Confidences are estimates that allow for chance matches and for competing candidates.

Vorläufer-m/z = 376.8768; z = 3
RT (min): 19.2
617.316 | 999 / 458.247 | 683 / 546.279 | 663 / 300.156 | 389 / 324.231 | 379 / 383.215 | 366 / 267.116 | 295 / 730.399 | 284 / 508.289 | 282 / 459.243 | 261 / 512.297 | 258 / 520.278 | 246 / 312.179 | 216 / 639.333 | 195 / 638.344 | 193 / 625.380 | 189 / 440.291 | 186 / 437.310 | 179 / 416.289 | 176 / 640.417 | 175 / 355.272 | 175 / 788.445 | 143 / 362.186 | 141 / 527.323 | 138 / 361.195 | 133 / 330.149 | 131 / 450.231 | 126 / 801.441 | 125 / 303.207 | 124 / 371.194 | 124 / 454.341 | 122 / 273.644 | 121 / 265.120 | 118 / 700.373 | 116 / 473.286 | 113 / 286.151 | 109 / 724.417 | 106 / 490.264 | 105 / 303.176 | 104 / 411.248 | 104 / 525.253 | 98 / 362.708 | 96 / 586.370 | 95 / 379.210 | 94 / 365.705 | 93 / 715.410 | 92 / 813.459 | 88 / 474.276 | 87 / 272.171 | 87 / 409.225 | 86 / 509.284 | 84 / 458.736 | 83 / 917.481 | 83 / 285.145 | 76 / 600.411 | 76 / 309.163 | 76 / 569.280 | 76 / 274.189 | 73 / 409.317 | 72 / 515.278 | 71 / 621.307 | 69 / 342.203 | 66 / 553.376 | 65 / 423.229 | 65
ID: VLDALAYAHR - 99%
Molecular formula: C51H81N15O14 | Calculated mass: 1127.6087 Da | Error: -0.2 ppm | Matched intensity: 33% | Bond coverage: 8 of 9 | Observed mass: 1127.609 Da
Peak annotations: y4 2+ 273.644, internal LDA 300.156, y5 2+ 309.163, y2 312.179, y6 2+ 365.705, internal DALA 371.194, y3 383.215, y8 2+ 458.736, y9 2+ 515.278, y4 546.279, y5 617.316, y6 730.399, y7 801.441
Likely co-fragmented peptide: VLEYLTVHR, 3+, precursor 377.22. Ions: b3 342.203, y3 411.248, y4 512.297, y5 625.380, y6 788.445, y7 917.481

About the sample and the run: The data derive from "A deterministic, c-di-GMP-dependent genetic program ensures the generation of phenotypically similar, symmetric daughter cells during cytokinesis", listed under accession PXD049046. Species sampled: Myxococcus xanthus. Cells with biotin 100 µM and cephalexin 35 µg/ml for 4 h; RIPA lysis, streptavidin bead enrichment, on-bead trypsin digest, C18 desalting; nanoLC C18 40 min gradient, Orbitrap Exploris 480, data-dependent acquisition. Sample details: material: cells; treatment: biotin 100 µM and cephalexin 35 µg/ml; time: 4 h; medium: 1% CTT liquid medium; extract: streptavidin enrichment of biotinylated proteins, on-bead tryptic digest. Protease used: trypsin. Mass spectrometer: Orbitrap Exploris 480. Fragmentation method: HCD.